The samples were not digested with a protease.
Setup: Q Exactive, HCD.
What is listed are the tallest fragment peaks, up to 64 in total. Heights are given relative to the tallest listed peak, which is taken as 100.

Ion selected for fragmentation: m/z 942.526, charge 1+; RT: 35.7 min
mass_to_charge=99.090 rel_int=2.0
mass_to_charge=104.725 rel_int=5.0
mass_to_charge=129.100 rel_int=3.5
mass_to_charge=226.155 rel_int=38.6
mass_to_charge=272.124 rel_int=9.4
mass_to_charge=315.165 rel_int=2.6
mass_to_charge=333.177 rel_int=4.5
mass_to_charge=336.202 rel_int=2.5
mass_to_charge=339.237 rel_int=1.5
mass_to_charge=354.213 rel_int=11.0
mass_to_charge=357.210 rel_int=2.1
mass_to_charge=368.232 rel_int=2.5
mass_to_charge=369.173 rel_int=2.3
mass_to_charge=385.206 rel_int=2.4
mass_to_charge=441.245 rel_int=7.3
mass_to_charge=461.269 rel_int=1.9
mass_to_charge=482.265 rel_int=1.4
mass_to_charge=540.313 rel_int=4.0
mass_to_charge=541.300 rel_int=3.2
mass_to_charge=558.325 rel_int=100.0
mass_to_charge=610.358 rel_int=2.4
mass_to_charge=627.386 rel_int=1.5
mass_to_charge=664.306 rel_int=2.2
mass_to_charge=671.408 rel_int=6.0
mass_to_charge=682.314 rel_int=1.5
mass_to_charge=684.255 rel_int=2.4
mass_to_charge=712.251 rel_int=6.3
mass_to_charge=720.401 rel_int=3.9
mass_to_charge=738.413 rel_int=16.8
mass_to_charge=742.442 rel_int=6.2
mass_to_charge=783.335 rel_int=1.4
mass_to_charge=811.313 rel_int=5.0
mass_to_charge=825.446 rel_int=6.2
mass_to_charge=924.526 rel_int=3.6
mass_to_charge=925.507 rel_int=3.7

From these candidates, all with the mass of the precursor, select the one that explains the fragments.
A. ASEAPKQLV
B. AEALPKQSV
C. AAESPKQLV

Choose B, AEALPKQSV. Matched fragment ions of the b and y series: 1 for A, 11 for B and 3 for C.

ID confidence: confident, 99%
What each peak is: int PK 226.155, b3 272.124, y3-H2O 315.165, y3 333.177, int LPK 339.237, int PKQ 354.213, a4 357.210, b4 385.206, int PKQS 441.245, y4 461.269, b5 482.265, y5-H2O 540.313, y5-NH3 541.300, y5 558.325, b6 610.358, y6 671.408, b7-H2O 720.401, b7 738.413, y7 742.442, b8 825.446, prec-NH3 925.507